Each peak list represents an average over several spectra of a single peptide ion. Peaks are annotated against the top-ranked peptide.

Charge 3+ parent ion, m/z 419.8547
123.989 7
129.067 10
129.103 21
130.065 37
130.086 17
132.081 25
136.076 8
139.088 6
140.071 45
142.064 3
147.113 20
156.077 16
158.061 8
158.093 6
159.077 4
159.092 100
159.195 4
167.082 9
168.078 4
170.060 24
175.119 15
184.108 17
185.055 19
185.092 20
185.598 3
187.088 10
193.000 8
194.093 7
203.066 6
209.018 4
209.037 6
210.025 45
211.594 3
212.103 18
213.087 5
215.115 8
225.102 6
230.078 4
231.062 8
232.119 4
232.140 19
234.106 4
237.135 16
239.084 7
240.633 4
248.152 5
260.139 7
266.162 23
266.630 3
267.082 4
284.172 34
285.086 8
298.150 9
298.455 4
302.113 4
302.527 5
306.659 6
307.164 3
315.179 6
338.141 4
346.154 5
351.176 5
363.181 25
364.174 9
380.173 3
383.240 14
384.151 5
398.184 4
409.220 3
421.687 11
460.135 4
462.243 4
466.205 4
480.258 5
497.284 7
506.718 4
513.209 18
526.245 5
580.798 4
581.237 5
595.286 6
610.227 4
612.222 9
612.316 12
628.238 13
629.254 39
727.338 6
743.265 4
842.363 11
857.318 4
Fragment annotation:
  159.092 imm W
  284.172 y2
  266.162 y2-H2O
  129.103 y1-H2O
  147.113 y1
  212.103 b2-H2O
  513.209 b4-H2O
  130.086 y1-NH3
  383.240 y3
  628.238 b5-H2O
  612.316 y5
  421.687 y7^2
  842.363 y7
  298.150 y5-NH3^2
  364.174 y6^2
  497.284 y4
  595.286 y5-NH3
  727.338 y6
  306.659 y5^2
  213.087 b2-NH3
  351.176 internal-NVH
  480.258 y4-NH3
  743.265 b6-H2O
  398.184 b3-H2O
  466.205 internal-DNVH
  240.633 y4-NH3^2
  460.135 internal-DDDN
  307.164 y5^2 iso1
Possible identities: {"QTWDDDNVHK": "99%"}
Modified residues: none
Elemental formula: C53H76N16O20
Share of listed intensity explained: 39%
Order not fixed by the main ion series: Q1-W3

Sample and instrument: Organism of origin: Escherichia coli. The technique used to fragment the peptides was HCD.